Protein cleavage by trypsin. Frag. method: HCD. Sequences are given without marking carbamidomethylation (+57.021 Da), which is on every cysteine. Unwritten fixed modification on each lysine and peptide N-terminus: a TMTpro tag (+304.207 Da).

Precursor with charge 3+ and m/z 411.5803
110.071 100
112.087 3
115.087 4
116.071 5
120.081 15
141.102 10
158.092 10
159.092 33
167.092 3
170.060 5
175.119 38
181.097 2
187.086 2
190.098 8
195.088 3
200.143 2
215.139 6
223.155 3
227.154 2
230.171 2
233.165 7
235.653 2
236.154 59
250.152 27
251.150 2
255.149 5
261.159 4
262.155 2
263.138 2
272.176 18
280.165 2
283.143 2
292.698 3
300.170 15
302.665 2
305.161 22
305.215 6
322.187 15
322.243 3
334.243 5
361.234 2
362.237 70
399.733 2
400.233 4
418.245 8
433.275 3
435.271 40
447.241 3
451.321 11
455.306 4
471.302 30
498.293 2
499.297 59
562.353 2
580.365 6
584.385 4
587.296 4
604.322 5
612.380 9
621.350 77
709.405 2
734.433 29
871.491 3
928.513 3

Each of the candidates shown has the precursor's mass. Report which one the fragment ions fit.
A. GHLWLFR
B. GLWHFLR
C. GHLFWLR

Pick A, GHLWLFR. Matched b and y ions per candidate: 11 for A, 5 for B and 8 for C.

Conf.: 0.99
Fragment matches:
110.07,Imm-H
112.09,Imm-R-NH3
120.08,Imm-F
158.09,y1-NH3
159.09,Imm-W
175.12,y1
223.16,HL-CO internal
233.17,LF-CO internal
250.15,b2^2
251.15,HL internal
261.16,LF internal
272.18,LW-CO internal
300.17,LW internal
302.67,y4-NH3^2
305.16,y2-NH3
305.22,cleaved tag
322.19,y2
334.24,a1
362.24,b1
399.73,b4^2
418.25,y3-NH3
435.27,y3
447.24,WLF internal
471.30,a2
499.30,b2
584.39,a3
604.32,y4-NH3
612.38,b3
621.35,y4
734.43,y5
871.49,y6